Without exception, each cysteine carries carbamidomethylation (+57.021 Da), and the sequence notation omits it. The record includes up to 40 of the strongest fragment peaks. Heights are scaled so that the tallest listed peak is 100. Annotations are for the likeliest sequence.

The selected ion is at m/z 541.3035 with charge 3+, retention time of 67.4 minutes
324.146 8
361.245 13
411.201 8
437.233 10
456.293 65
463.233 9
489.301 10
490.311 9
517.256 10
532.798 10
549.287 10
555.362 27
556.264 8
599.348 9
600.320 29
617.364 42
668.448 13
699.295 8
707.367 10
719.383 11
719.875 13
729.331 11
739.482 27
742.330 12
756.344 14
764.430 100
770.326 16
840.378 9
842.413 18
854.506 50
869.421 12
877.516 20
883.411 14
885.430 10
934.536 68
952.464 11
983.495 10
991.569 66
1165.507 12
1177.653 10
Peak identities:
456.293	y4
555.362	y5
668.448	y6
719.383	y12^2
739.482	y7
770.326	PYWHDA internal
854.506	y8
883.411	b7
991.569	y9
1177.653	y10
Best match: ALPYWHDAIVPAIR (99%)
Molecular formula: C78H116N20O18
Order taken from the database: A1-L2, P3-Y4, P11-R14

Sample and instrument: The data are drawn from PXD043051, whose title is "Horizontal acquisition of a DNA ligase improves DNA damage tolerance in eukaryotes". Origin (species): Adineta vaga. Conditions of this sample: material: whole animal soluble protein extract. Peptides were generated by digestion with trypsin. The instrument in this experiment was timsTOF Pro.